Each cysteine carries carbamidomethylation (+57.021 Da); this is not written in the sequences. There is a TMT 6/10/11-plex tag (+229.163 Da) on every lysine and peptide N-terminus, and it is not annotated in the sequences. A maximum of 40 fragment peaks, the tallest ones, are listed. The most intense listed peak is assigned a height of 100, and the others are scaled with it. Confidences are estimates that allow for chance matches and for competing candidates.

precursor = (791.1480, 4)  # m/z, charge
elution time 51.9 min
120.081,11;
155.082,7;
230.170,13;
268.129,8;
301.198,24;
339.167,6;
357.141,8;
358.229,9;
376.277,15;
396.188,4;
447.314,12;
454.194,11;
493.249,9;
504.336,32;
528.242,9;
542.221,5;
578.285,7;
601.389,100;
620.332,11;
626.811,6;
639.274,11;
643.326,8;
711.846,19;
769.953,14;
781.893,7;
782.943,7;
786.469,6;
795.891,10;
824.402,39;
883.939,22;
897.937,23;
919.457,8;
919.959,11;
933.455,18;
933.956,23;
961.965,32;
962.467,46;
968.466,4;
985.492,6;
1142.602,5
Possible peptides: {"GAP(ox)GDRGEP(ox)GPP(ox)GPAGFAGPP(ox)GADGQPGAK": "favoured"}
Fragment annotation:
376.277	y1
447.314	y2
504.336	y3
601.389	y4
301.198	y4++
786.469	y6
1142.602	y10
620.332	y11++
358.229	b2
643.326	b5
985.492	b8
493.249	b8++
578.285	b10++
626.811	b11++
711.846	b13++
795.891	b15++
824.402	b16++
897.937	b17++
933.455	b18++
961.965	b19++
968.466	b8-NH3
155.082	internal GP
268.129	internal P(ox)GP
339.167	internal P(ox)GPA
357.141	internal AP(ox)GD
396.188	internal P(ox)GPAG
454.194	internal PP(ox)GAD
542.221	internal P(ox)GADGQ
120.081	imm F
230.170	whole tag
933.956	b18++ iso1
962.467	b19++ iso1

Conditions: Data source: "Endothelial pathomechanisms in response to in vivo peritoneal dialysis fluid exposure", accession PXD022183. The material is from Homo sapiens. enzyme=trypsin. MS2 spectra: HCD, acquired on Q Exactive.